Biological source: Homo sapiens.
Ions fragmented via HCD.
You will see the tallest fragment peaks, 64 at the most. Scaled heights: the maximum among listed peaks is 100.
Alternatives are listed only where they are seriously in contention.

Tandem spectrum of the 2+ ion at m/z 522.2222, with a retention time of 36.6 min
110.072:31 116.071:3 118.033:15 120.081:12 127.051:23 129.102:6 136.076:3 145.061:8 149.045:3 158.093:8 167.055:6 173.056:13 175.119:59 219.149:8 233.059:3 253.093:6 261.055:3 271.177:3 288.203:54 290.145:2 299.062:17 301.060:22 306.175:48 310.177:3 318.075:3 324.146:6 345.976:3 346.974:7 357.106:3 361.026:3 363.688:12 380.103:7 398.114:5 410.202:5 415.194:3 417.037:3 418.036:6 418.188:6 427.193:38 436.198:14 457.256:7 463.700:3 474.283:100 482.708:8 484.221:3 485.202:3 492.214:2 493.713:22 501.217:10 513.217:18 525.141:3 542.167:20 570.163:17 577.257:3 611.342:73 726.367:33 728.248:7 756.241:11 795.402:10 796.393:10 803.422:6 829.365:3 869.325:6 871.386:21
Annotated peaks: 110.072 (H immonium) | 158.093 (y1-NH3) | 175.119 (y1) | 253.093 (internal DH) | 271.177 (y2-NH3) | 288.203 (y2) | 306.175 (y4++) | 318.075 (b2) | 324.146 (internal HW) | 363.688 (y5++) | 457.256 (y3-NH3) | 474.283 (y3) | 513.217 (prec-H2O++) | 542.167 (a4) | 570.163 (b4) | 611.342 (y4) | 726.367 (y5) | 728.248 (a5) | 756.241 (b5) | 869.325 (b6)
Call: (ac)-DC(cam)DHWLR
Posterior probability: 99%
Mods: acetylation on the N-terminus and carbamidomethylation on C2
Chemical formula: C44H62N14O14S
Monoisotopic mass: 1042.4291 Da
Error: +0.7 ppm
Backbone bonds with an ion: 5 of 6
From protein: Retinoic acid early transcript 1E (RAET1E, Q8TD07)
Protein's organism: Homo sapiens
Observed mass: 1042.430 Da
Order taken from the database: D1-C2